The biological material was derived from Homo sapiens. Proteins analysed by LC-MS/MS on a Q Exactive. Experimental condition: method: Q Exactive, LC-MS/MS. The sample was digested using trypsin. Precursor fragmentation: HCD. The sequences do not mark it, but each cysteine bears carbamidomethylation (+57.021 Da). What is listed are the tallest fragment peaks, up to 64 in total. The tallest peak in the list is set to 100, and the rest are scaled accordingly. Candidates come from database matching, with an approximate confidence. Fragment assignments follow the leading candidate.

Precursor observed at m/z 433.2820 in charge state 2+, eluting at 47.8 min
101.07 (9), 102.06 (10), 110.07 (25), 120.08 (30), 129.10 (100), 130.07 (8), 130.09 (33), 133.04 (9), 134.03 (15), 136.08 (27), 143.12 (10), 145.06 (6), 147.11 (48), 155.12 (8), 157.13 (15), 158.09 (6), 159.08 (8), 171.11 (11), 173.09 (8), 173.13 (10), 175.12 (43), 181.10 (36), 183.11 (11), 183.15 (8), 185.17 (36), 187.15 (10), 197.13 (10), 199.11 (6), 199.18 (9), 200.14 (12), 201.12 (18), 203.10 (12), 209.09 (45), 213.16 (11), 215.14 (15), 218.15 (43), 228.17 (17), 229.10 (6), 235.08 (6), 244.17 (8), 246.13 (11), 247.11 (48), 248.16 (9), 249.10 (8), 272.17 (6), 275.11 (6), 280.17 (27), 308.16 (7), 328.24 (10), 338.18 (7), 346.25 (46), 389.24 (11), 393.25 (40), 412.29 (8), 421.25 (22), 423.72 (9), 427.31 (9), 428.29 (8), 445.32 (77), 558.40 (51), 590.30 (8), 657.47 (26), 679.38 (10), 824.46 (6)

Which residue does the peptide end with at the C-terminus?
Lysine (K).

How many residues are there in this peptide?
A total of 8 residues.

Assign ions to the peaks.
147.11 is y1; 218.15 is y2; 346.25 is y3; 445.32 is y4; 558.40 is y5; 657.47 is y6; 209.09 is b2; 308.16 is b3; 421.25 is b4; 129.10 is y1-18; 130.09 is y1-17; 200.14 is y2-18; 201.12 is y2-17; 328.24 is y3-18; 427.31 is y4-18; 428.29 is y4-17; 181.10 is a2; 280.17 is a3; 393.25 is a4; 412.29 is IVKA internal; 101.07 is immonium Q

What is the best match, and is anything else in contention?
[-17.0265]-QPVIVKAK
Reliability: 99%

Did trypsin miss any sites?
Missed cleavage count: 1; located after K6.